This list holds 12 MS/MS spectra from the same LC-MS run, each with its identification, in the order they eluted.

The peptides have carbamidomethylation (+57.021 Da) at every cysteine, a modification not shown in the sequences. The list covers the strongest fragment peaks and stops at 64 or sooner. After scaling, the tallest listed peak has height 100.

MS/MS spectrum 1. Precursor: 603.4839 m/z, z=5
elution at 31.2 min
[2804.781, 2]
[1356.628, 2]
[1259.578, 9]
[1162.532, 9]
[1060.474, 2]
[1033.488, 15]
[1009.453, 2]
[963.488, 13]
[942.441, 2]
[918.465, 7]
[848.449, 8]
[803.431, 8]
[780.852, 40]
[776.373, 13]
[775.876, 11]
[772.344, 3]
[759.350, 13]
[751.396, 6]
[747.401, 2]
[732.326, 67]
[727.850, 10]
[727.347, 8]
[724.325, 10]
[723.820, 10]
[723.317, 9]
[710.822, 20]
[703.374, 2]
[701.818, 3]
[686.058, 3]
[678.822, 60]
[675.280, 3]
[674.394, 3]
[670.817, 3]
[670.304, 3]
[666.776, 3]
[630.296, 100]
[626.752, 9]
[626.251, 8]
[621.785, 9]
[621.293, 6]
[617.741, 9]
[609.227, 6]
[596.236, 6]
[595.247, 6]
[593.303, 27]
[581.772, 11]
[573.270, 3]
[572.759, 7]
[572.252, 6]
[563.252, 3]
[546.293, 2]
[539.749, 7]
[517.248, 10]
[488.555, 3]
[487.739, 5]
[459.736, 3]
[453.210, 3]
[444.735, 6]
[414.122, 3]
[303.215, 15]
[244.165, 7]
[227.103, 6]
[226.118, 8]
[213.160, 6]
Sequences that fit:
  [Carbamyl]-VIQWCTHHKDDPPPPEDDENKEKR (90%)
Matched peaks:
internal PE: 227.10
y2: 303.22
y7^2: 459.74
b11^3: 488.56
y8^2: 517.25
y9-H2O^2: 572.76
y9^2: 581.77
y10-H2O^2: 621.29
y10-NH3^2: 621.79
y10^2: 630.30
y11-NH3^2: 670.30
y5: 674.39
y11^2: 678.82
b11-H2O^2: 723.32
b11-NH3^2: 723.82
b11-NH3^2+i: 724.33
y12^2: 727.35
y12^2+i: 727.85
b11^2: 732.33
b12-NH3^2: 772.34
y13^2: 775.88
y13^2+i: 776.37
b12^2: 780.85
y6: 803.43
y7: 918.47
y8: 1033.49
y9: 1162.53
y10: 1259.58
y11: 1356.63

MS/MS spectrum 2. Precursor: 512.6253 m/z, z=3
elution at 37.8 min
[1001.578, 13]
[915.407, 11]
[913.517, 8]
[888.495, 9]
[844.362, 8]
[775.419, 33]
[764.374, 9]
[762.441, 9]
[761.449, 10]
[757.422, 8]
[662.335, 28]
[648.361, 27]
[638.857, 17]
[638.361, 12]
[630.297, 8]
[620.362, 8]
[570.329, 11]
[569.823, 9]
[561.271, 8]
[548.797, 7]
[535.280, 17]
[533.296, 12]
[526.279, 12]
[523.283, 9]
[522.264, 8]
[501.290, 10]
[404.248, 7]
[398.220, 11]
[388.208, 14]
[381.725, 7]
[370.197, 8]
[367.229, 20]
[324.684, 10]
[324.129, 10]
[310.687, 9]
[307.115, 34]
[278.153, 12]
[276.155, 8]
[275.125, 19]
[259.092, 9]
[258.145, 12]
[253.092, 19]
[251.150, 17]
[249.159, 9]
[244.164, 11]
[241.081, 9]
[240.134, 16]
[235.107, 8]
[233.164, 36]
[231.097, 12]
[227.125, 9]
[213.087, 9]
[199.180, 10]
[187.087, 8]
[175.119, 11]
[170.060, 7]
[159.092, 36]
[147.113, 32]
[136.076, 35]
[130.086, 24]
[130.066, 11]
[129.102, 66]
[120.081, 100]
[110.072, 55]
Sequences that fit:
  FLHHLIIEEKEK (99%)
Matched peaks:
imm(H): 110.07
imm(F): 120.08
y1-H2O: 129.10
y2-NH3^2: 130.07
y1-NH3: 130.09
y1: 147.11
internal EE-CO: 231.10
a2: 233.16
internal EE-H2O: 241.08
internal LH: 251.15
y2-H2O: 258.15
internal EE: 259.09
internal HH: 275.13
y2: 276.16
b5^2: 324.68
y6^2: 388.21
b3: 398.22
y3: 404.25
y8^2: 501.29
y4: 533.30
b4: 535.28
y9^2: 569.82
y9^2+i: 570.33
a5: 620.36
y10^2: 638.36
y10^2+i: 638.86
b5: 648.36
y5: 662.34
y6-H2O: 757.42
b6: 761.45
y6: 775.42
y7: 888.50
y8: 1001.58

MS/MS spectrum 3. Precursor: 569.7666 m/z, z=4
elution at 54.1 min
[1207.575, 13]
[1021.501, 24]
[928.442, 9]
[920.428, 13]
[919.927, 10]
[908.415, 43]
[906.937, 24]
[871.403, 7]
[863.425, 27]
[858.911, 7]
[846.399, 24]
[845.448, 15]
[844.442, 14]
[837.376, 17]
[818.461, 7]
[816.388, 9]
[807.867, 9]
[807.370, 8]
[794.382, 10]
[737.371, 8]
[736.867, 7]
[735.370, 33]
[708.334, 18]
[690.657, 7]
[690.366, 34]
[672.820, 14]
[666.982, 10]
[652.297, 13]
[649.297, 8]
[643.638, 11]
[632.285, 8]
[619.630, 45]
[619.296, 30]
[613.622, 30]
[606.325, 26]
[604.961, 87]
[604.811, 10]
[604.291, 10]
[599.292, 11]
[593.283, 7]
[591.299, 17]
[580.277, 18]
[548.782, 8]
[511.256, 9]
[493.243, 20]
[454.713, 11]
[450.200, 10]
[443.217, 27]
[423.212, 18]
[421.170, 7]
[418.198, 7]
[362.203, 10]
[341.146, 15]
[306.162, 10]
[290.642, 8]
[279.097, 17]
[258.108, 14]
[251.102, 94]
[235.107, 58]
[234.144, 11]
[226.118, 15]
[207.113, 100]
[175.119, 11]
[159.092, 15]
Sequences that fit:
  [Carbamyl]-YAADPQDKHWLAEQHHMR (99%)
Matched peaks:
imm(W): 159.09
y1: 175.12
internal AAD: 258.11
y4^2: 290.64
y2: 306.16
internal DPQ: 341.15
y3: 443.22
y7^2: 454.71
y8^2: 511.26
y4: 580.28
y9^2: 604.29
y14^3: 604.96
y16^3: 666.98
y10^2: 672.82
y17^3: 690.66
y5: 708.33
y11^2: 736.87
y11^2+i: 737.37
y12^2: 794.38
y6: 837.38
y14^2: 906.94
y7: 908.42
y8: 1021.50
y9: 1207.58

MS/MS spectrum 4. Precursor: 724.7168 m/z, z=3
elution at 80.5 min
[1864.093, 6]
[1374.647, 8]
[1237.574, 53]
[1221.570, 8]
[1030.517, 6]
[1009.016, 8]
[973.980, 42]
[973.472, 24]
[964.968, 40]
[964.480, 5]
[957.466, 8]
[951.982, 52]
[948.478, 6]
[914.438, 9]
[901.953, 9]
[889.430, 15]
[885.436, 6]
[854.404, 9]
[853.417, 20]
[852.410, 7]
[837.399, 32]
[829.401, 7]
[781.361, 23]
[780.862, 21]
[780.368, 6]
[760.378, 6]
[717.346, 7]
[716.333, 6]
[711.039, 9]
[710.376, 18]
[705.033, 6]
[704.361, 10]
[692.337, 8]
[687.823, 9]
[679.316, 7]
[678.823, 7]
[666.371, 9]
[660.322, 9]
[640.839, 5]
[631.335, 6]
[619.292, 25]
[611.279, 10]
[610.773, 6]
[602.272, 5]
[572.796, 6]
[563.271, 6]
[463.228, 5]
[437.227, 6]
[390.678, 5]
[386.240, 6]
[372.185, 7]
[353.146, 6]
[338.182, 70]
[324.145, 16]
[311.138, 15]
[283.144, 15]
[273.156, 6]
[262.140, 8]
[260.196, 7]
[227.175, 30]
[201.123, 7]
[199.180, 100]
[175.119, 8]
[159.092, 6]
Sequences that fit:
  [Carbamyl]-IITKLWHPNHEELQQDK (85%)
  IITK[Carbamyl]LWHPNHEELQQDK (5%)
The fragments leave the site open.
Matched peaks for the first candidate:
imm(W): 159.09
y2: 262.14
y3-H2O: 372.19
internal LWH: 437.23
y10-NH3^2: 610.77
y10^2: 619.29
y5: 631.34
y11-H2O^2: 678.82
y11-NH3^2: 679.32
y11^2: 687.82
y6: 760.38
y12^2: 780.86
y12^2+i: 781.36
y13^2: 837.40
y7: 889.43
y15^2: 951.98
y10: 1237.57
y11: 1374.65

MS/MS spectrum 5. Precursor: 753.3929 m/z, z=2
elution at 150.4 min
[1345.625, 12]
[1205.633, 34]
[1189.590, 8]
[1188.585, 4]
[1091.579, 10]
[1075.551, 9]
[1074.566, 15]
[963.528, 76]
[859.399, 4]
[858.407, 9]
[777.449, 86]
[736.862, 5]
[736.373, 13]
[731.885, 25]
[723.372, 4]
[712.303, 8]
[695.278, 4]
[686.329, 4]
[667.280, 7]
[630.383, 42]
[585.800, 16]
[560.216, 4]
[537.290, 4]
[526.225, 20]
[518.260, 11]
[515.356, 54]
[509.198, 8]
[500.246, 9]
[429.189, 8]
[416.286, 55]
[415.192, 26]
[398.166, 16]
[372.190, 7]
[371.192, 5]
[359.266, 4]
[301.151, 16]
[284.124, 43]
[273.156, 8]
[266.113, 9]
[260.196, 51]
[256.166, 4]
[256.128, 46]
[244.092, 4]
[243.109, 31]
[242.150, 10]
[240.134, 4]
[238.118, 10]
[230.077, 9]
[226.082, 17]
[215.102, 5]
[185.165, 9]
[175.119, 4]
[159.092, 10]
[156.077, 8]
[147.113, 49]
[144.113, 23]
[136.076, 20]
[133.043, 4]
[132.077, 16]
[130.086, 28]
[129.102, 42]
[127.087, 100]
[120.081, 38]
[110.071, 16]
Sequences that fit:
  [Carbamyl]-KENQWFDVGVIK (95%)
Matched peaks:
imm(F): 120.08
y1-H2O: 129.10
y1-NH3: 130.09
a1: 144.11
y1: 147.11
imm(W): 159.09
internal DV: 215.10
internal EN-H2O: 226.08
internal NQ: 243.11
internal EN: 244.09
internal VGV: 256.17
y2: 260.20
a2: 273.16
b2-NH3: 284.12
b2: 301.15
y3: 359.27
internal DVGV: 371.19
b3-NH3: 398.17
b3: 415.19
y4: 416.29
internal NQW: 429.19
y5: 515.36
b4-NH3: 526.23
y9-H2O^2: 537.29
y6: 630.38
b5-NH3: 712.30
y7: 777.45
y8: 963.53
y9-NH3: 1074.57
y9: 1091.58
y10: 1205.63

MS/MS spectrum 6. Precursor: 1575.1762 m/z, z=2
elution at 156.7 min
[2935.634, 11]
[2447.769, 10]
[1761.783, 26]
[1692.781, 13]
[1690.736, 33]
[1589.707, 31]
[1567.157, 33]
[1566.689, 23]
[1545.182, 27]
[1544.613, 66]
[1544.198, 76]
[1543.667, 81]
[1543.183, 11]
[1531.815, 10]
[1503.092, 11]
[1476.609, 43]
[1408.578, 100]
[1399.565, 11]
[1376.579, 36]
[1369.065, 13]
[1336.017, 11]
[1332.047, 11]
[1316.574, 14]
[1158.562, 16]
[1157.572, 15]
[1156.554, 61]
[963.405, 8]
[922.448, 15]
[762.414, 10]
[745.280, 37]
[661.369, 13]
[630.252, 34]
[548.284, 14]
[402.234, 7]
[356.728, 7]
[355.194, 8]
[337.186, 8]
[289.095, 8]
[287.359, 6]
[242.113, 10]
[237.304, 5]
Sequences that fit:
  YGIPGSICDDYM[Oxidation]ATLCCPHCTLCQIK (90%)
Matched peaks:
internal PGS: 242.11
internal IPGS: 355.19
y4: 548.28
internal PGSICD: 630.25
y5: 661.37
y6: 762.41
y7: 922.45
b9: 963.41
y9: 1156.55
y10: 1316.57
y23-CH4SO^2: 1376.58
y23-H2O^2: 1399.57
y23^2: 1408.58
y11: 1476.61
y12: 1589.71
y13: 1690.74
y14: 1761.78

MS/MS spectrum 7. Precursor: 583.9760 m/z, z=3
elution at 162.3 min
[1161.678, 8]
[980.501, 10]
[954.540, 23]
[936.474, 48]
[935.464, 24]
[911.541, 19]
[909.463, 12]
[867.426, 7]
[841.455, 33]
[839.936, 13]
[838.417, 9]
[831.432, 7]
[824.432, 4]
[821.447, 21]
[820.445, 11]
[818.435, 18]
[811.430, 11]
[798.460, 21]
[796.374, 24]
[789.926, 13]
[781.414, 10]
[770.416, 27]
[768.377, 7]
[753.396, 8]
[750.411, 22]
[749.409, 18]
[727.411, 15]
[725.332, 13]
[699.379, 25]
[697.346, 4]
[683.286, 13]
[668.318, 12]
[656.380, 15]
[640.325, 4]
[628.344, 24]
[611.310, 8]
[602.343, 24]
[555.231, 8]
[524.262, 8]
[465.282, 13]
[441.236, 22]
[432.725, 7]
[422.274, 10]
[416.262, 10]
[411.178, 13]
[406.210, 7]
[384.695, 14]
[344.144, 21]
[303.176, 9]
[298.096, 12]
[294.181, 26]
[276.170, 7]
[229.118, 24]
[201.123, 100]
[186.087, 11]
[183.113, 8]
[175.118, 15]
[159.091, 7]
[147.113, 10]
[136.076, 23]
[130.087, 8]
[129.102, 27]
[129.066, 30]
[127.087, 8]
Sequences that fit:
  AGGSLCHILAAAYK[Carbamyl]FK (99%)
Matched peaks:
b2: 129.07
y1-H2O: 129.10
y1-NH3: 130.09
imm(Y): 136.08
y1: 147.11
b3: 186.09
y2-H2O: 276.17
y2: 294.18
internal AYK[Carbamyl]: 406.21
internal LCH: 411.18
y3: 465.28
internal LCHI: 524.26
y4: 628.34
b7: 683.29
y5: 699.38
y6-NH3: 753.40
a8: 768.38
y6: 770.42
b8: 796.37
y14^2: 811.43
y7-NH3: 824.43
y15-NH3^2: 831.43
y15^2: 839.94
y7: 841.46
b9: 909.46
y8: 954.54
b10: 980.50

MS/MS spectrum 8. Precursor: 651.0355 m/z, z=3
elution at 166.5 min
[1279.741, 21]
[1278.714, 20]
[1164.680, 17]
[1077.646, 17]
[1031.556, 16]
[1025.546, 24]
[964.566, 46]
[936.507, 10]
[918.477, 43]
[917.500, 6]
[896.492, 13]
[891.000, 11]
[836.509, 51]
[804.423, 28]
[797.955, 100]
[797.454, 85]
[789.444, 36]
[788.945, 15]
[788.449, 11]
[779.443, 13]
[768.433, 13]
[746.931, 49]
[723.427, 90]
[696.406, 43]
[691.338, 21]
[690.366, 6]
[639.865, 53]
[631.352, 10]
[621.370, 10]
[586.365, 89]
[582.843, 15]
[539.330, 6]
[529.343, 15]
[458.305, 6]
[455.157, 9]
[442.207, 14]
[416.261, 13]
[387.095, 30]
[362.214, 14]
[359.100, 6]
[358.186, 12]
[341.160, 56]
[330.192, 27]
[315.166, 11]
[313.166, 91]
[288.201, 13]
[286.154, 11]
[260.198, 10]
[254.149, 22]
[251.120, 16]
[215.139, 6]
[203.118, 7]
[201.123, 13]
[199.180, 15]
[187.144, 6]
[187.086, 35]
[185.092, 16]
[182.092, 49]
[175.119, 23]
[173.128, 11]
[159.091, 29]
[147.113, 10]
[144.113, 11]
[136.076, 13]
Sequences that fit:
  [Carbamyl]-KWTTLNSLQLHGLQLR (99%)
Matched peaks:
a1: 144.11
imm(W): 159.09
internal SL-CO: 173.13
y1: 175.12
internal TL-CO: 187.14
internal SL: 201.12
internal TL: 215.14
y2: 288.20
internal LNS: 315.17
a2: 330.19
b2-NH3: 341.16
b2: 358.19
y6^2: 362.21
y3: 416.26
b3-NH3: 442.21
y4: 529.34
y9^2: 539.33
y10^2: 582.84
y5: 586.37
y11-NH3^2: 631.35
y11^2: 639.87
y12^2: 696.41
y6: 723.43
y13^2: 746.93
y14-H2O^2: 788.45
y14-NH3^2: 788.95
y14^2: 797.45
y14^2+i: 797.96
y7: 836.51
y8: 964.57
y9: 1077.65
y10: 1164.68
y11: 1278.71

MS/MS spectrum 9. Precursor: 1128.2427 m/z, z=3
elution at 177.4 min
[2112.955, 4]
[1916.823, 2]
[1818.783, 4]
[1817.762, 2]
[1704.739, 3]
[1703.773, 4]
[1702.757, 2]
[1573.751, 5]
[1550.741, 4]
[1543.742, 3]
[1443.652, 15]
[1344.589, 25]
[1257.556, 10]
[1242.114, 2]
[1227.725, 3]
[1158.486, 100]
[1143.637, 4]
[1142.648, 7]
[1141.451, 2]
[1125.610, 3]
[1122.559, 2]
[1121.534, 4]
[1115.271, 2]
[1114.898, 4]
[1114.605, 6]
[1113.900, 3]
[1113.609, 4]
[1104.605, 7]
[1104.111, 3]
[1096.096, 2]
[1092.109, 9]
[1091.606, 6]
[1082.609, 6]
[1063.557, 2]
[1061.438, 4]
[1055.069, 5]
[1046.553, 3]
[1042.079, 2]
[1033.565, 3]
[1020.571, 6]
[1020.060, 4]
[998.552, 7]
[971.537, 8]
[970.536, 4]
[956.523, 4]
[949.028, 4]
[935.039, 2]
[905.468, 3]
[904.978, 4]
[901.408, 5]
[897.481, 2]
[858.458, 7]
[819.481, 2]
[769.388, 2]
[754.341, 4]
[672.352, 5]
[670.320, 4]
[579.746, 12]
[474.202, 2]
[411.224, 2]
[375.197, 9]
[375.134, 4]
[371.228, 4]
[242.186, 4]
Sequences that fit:
  LKETAESVLK[Carbamyl]KPVVDCVVSVPCFYTDAER (95%)
Matched peaks:
b2: 242.19
b3: 371.23
internal VDC: 375.13
y3: 375.20
internal PVVD: 411.22
internal VVDC: 474.20
y9^2: 579.75
internal PVVDCV: 670.32
b6: 672.35
y6: 754.34
b8: 858.46
y7: 901.41
b17^2: 970.54
b9: 971.54
b18^2: 1020.06
b19-NH3^2: 1055.07
y8: 1061.44
b20-H2O^2: 1104.11
b20-NH3^2: 1104.61
p-NH3^3: 1122.56
b10-NH3: 1125.61
y9-NH3: 1141.45
b10: 1142.65
y9: 1158.49
y10: 1257.56
y11: 1344.59
y12: 1443.65
y14: 1702.76
y14+i: 1703.77
y15: 1817.76
y16: 1916.82
y18: 2112.96

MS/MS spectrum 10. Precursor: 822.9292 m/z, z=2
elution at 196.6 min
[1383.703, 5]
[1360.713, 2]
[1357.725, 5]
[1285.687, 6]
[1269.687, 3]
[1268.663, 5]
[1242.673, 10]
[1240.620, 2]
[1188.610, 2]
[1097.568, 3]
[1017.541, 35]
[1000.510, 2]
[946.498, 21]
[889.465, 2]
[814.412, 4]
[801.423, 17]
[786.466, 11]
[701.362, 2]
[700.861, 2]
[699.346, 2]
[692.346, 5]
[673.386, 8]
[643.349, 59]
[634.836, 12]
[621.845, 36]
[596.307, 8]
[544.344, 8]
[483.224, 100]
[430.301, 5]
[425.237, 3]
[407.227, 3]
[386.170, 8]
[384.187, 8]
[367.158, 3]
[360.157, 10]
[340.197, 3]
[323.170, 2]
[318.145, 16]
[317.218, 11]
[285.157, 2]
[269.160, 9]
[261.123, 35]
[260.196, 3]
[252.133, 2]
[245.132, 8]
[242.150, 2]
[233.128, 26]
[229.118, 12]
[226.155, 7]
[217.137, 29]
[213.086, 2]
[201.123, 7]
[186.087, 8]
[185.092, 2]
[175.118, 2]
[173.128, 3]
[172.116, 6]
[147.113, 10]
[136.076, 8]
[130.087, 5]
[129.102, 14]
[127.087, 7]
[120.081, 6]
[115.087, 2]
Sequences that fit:
  MIDPK[Carbamyl]ACLENLGLK (95%)
Matched peaks:
y1-H2O: 129.10
y1-NH3: 130.09
y1: 147.11
a2: 217.14
b2: 245.13
y2: 260.20
internal NLG: 285.16
y3: 317.22
internal PK[Carbamyl]A: 340.20
b3: 360.16
internal DPK[Carbamyl]: 384.19
y4: 430.30
y5: 544.34
y11-NH3^2: 634.84
y11^2: 643.35
y6: 673.39
y12-NH3^2: 692.35
b6: 699.35
y12^2: 700.86
y12^2+i: 701.36
y7: 786.47
p-NH3^2: 814.41
y8: 946.50
y9-NH3: 1000.51
y9: 1017.54
y11-NH3: 1268.66
y11: 1285.69
y12-NH3: 1383.70

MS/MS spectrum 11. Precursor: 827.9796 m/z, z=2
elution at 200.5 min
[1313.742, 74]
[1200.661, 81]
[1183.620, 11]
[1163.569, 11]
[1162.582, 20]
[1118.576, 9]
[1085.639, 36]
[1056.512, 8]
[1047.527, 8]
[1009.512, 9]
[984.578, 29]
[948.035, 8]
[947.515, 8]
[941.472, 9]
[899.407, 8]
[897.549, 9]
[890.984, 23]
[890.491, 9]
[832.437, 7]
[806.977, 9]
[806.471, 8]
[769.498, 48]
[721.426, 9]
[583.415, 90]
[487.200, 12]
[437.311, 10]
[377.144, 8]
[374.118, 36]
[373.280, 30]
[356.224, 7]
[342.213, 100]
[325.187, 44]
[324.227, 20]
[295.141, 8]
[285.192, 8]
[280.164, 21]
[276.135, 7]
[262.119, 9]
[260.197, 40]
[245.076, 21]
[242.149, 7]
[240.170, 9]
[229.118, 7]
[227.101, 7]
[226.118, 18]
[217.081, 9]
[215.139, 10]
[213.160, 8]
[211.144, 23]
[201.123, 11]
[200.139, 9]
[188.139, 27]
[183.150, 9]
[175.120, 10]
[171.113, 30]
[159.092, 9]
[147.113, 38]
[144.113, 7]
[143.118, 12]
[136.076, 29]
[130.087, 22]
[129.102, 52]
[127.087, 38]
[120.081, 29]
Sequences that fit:
  [Carbamyl]-VAKLDTSQWPLLLK (98%)
Matched peaks:
y1-H2O: 129.10
y1-NH3: 130.09
y1: 147.11
imm(W): 159.09
internal PL-CO: 183.15
internal AK: 200.14
internal LD-CO: 201.12
internal PL: 211.14
internal DT: 217.08
internal LD: 229.12
y2: 260.20
internal PLL: 324.23
b3-NH3: 325.19
b3: 342.21
y3: 373.28
internal PLLL: 437.31
y5: 583.42
y12^2: 721.43
y6: 769.50
y7: 897.55
y8: 984.58
y9: 1085.64
y10-NH3: 1183.62
y10: 1200.66
y11: 1313.74

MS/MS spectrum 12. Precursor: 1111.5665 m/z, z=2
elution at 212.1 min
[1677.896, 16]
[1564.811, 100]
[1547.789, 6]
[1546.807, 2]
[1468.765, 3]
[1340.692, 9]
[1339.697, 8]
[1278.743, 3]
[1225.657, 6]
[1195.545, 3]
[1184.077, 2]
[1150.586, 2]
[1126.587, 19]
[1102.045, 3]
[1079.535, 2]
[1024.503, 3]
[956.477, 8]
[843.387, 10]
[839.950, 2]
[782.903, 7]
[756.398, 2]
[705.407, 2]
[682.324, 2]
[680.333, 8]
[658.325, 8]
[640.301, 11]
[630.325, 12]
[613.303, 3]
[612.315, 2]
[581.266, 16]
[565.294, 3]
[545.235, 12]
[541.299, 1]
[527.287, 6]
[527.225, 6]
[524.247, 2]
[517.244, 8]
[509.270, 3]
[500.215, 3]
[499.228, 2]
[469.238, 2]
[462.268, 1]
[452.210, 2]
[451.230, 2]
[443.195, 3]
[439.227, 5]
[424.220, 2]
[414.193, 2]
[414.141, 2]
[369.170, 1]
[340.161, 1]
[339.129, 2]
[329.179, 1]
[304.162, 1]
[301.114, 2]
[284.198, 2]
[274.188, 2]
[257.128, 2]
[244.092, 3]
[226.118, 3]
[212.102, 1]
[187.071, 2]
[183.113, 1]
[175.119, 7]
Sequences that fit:
  MGGEGLLPQNVGLLYVGGYER (99%)
Matched peaks:
y1: 175.12
internal GE: 187.07
internal PQ: 226.12
internal GGE: 244.09
internal GLL: 284.20
internal GGEG: 301.11
y2: 304.16
internal PQN: 340.16
b5-H2O: 414.14
internal PQNV: 439.23
a6: 517.24
y4: 524.25
b6-H2O: 527.23
b6: 545.24
y5: 581.27
a7: 630.33
b7-H2O: 640.30
b7: 658.33
y6: 680.33
y14^2: 782.90
y7: 843.39
y8: 956.48
b11-NH3: 1079.54
y10: 1126.59
y11: 1225.66
y12: 1339.70
y12+i: 1340.69
y14-H2O: 1546.81
y14-NH3: 1547.79
y14: 1564.81
y15: 1677.90

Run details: The sample was taken from Homo sapiens. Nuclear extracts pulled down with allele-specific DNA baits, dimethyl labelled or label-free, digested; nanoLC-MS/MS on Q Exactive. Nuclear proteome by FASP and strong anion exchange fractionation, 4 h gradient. Experimental condition: strain: LoVo. The protein sample was treated with trypsin for digestion. Fragmentation was done with HCD.